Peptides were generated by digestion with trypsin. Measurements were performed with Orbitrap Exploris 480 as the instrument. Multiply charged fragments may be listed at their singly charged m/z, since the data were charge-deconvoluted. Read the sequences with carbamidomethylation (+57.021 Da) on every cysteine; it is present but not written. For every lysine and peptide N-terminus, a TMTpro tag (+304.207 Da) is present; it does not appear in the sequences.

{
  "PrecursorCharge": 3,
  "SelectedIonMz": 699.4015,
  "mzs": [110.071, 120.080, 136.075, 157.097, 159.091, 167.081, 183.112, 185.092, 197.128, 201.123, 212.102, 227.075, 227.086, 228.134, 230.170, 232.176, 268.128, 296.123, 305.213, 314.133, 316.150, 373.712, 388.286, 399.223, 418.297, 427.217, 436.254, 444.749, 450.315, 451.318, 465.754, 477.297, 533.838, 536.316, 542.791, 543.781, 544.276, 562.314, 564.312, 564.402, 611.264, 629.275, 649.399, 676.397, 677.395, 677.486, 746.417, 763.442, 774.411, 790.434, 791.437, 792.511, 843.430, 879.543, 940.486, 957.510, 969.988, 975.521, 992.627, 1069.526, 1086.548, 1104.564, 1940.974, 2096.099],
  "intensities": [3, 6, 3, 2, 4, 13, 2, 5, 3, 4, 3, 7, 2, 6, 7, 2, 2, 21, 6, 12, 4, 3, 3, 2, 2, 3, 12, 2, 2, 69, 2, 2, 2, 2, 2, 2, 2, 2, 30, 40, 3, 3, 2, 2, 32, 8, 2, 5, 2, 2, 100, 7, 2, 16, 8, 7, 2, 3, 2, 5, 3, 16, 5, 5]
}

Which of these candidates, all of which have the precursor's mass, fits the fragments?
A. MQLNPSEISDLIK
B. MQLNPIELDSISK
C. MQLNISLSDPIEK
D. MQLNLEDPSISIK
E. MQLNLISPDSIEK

The answer is A. Count the b and y ions that match: 12 for A, 5 for B, 5 for C, 6 for D and 5 for E.

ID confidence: 0.99
Peak labels: 791.437: b4 | 451.318: y1 | 564.402: y2 | 677.395: b3 | 564.312: b2 | 296.123: internal PSE-18 | 879.543: y5 | 1104.564: b7 | 167.081: internal PS-18 | 436.254: b1 | 314.133: internal PSE | 677.486: y3 | 957.510: b6-18 | 792.511: y4 | 305.213: cleaved tag | 228.134: internal LN | 763.442: a4 | 185.092: internal PS | 316.150: internal ISD | 201.123: internal IS | 427.217: internal PSEI | 629.275: internal PSEISD | 975.521: b6 | 212.102: internal NP | 1086.548: b7-18 | 992.627: y6 | 649.399: a3 | 774.411: b4-17 | 536.316: a2 | 157.097: internal PS-28 | 183.112: internal IS-18